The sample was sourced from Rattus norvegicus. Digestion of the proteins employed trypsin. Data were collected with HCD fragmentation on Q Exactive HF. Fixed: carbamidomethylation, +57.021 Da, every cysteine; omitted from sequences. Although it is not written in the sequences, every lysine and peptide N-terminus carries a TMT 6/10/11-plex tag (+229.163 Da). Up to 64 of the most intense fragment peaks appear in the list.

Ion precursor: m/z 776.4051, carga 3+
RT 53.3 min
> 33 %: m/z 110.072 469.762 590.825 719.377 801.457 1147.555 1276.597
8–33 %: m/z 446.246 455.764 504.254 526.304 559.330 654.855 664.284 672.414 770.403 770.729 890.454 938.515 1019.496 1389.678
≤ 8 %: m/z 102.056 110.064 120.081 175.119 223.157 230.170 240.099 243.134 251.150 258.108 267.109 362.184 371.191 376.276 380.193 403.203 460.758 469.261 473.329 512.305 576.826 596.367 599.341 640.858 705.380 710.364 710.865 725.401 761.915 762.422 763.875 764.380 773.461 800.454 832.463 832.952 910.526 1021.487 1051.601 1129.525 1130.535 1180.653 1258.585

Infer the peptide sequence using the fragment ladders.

For the precursor at m/z 776.4051 in charge state 3+, the neutral mass is 2326.193 Da.

y series, C-terminal end first, starting from the mass of water plus a proton (19.018):
y1 175.119: +156.101 = R
y3 403.203: +228.084 = tentatively M + P, or N + N, order unknown
y4 504.254: +101.051 = T
y5 664.284: +160.030 = C(+57.02)
y7 890.454: +226.170 = a gap consistent with L/I + L/I
y8 1019.496: +129.042 = E
y9 1147.555: +128.059 = Q
y10 1276.597: +129.042 = E
y11 1389.678: +113.081 = L/I
Delta mass, final y ion to intact peptide (MH+): 937.52 = an unread stretch

b ladder (N-terminus first), start = proton (1.007):
b2 446.246: +445.239 = tentatively D + T, or E + S, after taking off the terminal +229.16, order unknown
b3 559.330: +113.084 = L/I
b4 672.414: +113.084 = L/I
b5 801.457: +129.043 = E
b6 938.515: +137.058 = H
b7 1051.601: +113.086 = L/I
b8 1180.653: +129.052 = E

That gives (445.239 Da)LLEHLEQE(226.170 Da)CT(228.084 Da)R; these steps do not settle the rest. Any L could be I.

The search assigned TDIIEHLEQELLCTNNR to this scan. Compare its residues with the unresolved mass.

[TMT6plex]-TD weighs 445.238, for the gap of 445.239.
LL weighs 226.168, for the gap of 226.170.
NN weighs 228.086, for the gap of 228.084.
Calculated mass 2326.179 Da; observed 2326.193 Da.

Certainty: high, 99%
Ion assignments: Imm-E at 102.056, Imm-H at 110.072, y1 at 175.119, internal HL-CO at 223.157, intact tag at 230.170, internal EQ-H2O at 240.099, internal IE at 243.134, internal HL at 251.150, internal EQ at 258.108, internal EH at 267.109, internal IEH-H2O at 362.184, internal LEQ at 371.191, internal IEH at 380.193, y3 at 403.203, b2 at 446.246, b6-H2O²⁺ at 460.758, b6²⁺ at 469.762, y4 at 504.254, b7²⁺ at 526.304, b3 at 559.330, b8²⁺ at 590.825, b9²⁺ at 654.855, y5 at 664.284, b4 at 672.414, b10-NH3²⁺ at 710.865, b10²⁺ at 719.377, y12²⁺ at 763.875, y12²⁺+i at 764.380, p-H2O³⁺ at 770.403, p-NH3³⁺ at 770.729, a5 at 773.461, b5 at 801.457, b12²⁺ at 832.463, y7 at 890.454, a6 at 910.526, b6 at 938.515, y8 at 1019.496, b7 at 1051.601, y9-NH3 at 1130.535, y9 at 1147.555, b8 at 1180.653, y10-H2O at 1258.585, y10 at 1276.597, y11 at 1389.678